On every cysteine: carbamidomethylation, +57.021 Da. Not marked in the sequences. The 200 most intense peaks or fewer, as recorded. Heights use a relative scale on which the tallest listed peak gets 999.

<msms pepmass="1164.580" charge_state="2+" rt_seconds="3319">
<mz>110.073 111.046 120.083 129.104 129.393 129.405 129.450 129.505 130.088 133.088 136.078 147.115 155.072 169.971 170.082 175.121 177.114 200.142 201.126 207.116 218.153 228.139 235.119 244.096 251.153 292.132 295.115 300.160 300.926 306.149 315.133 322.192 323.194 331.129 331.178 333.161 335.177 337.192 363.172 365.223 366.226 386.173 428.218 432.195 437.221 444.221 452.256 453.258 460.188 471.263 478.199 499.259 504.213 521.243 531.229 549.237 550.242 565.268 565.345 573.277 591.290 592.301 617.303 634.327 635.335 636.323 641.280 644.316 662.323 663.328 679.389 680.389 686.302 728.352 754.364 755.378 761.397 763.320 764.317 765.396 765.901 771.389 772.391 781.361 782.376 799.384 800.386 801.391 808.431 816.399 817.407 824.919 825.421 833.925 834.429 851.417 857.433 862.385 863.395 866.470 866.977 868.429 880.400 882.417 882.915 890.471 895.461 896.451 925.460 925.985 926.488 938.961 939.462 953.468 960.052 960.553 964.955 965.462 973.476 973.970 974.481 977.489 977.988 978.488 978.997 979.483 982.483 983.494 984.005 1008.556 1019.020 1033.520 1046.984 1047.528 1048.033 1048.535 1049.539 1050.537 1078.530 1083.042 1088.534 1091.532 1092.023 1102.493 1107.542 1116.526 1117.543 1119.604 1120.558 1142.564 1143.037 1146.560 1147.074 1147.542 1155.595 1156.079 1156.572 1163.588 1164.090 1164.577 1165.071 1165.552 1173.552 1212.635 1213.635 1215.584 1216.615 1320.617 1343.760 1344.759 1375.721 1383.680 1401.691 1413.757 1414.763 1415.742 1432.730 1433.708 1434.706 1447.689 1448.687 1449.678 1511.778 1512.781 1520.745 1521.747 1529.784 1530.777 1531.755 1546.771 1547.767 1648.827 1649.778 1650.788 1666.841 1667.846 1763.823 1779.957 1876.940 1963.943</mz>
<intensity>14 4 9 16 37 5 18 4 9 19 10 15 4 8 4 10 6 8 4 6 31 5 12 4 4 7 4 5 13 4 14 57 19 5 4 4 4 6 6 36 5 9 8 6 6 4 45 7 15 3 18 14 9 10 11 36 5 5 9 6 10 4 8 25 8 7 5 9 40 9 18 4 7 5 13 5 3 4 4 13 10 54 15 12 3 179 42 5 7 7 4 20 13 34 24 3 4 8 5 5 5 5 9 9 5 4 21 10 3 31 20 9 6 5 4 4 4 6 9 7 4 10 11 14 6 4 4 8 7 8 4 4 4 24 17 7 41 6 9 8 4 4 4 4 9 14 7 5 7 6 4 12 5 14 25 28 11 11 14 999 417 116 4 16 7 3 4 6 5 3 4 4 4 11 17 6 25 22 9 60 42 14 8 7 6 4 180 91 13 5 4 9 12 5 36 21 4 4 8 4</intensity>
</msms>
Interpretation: YAGADAIHPGYGFLSENLSFAK (99%)
Mods: none
Monoisotopic mass: 2327.1222 Da
Bonds covered: 21 of 21
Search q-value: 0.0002
Observed mass: 2327.145 Da
Identified fragments:
110.073,imm(H)
120.083,imm(F)
129.104,y1-H2O
130.088,y1-NH3
136.078,imm(Y)
147.115,y1
200.142,y2-H2O
201.126,y2-NH3
207.116,a2
218.153,y2
228.139,internal NL
244.096,internal EN
251.153,internal IH
292.132,b3
300.160,internal DAI
306.149,internal SFA
315.133,internal AGAD
322.192,internal AIH
323.194,internal AIH+i
331.129,internal SEN
335.177,a4
363.172,b4
365.223,y3
366.226,y3+i
437.221,internal DAIH
452.256,y4
453.258,y4+i
460.188,b5-H2O
478.199,b5
521.243,a6
531.229,b6-H2O
549.237,b6
550.242,b6+i
565.345,y5
634.327,a7
635.335,a7+i
644.316,b7-H2O
662.323,b7
663.328,b7+i
679.389,y6
680.389,y6+i
765.396,y14(2+)
765.901,y14(2+)+i
771.389,a8
772.391,a8+i
799.384,b8
800.386,b8+i
801.391,b8+2i
808.431,y7
824.919,y15-H2O(2+)
825.421,y15-H2O(2+)+i
833.925,y15(2+)
834.429,y15(2+)+i
882.417,b17(2+)
882.915,b17(2+)+i
890.471,y16(2+)
895.461,y8
925.460,a10
925.985,y17(2+)
926.488,y17(2+)+i
938.961,b18(2+)
939.462,b18(2+)+i
953.468,b10
973.476,b19-H2O(2+)
973.970,b19-H2O(2+)+i
982.483,b19(2+)
983.494,y18(2+)
1008.556,y9
1019.020,y19(2+)
1047.528,y20(2+)
1048.033,y20(2+)+i
1048.535,y20(2+)+2i
1083.042,y21(2+)
1088.534,a11
1091.532,b21(2+)
1116.526,b11
1156.079,p-NH3(2+)
1156.572,p-NH3(2+)+i
1164.577,p(2+)
1165.071,p(2+)+i
1173.552,b12
1212.635,y11
1213.635,y11+i
1320.617,b13
1375.721,y12
1432.730,y13
1433.708,b14
1434.706,b14+i
1511.778,y14-H2O
1512.781,y14-H2O+i
1520.745,b15
1521.747,b15+i
1529.784,y14
1530.777,y14+i
1648.827,y15-H2O
1649.778,b16
1650.788,b16+i
1666.841,y15
1667.846,y15+i
1763.823,b17
1963.943,b19

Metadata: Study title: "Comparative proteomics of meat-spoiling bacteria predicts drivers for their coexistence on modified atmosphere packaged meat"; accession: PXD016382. For digestion, trypsin was used. Tandem mass spectra were obtained on Q Exactive HF-X by means of HCD fragmentation.